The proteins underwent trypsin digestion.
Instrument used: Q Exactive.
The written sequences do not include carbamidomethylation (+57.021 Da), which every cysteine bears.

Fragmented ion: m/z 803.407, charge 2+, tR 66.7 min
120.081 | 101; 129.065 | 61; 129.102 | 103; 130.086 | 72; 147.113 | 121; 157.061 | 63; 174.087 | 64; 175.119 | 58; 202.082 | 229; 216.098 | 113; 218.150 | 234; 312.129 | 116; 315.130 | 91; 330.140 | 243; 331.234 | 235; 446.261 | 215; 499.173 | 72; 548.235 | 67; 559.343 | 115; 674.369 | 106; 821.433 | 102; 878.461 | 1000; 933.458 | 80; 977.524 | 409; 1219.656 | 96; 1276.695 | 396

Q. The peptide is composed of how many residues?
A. 15 residues.

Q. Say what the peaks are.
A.
ion	m/z
y1+	147.113
y2+	218.150
y3+	331.234
y4+	446.261
y5+	559.343
y6+	674.369
y7+	821.433
y8+	878.461
y9+	977.524
y11+	1219.656
b2+	202.082
b3+	330.140
y1-H2O+	129.102
y1-NH3+	130.086
b3-H2O+	312.129
b5-NH3+	499.173
a2+	174.087
internal SQ	216.098
internal QGE	315.130
immonium F	120.081

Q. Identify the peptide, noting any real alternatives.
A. NSQGELVGFDIDLAK, probability 99%

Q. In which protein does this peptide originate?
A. Histidine-binding periplasmic protein (hisJ, P0AEU2), residues 43 to 57.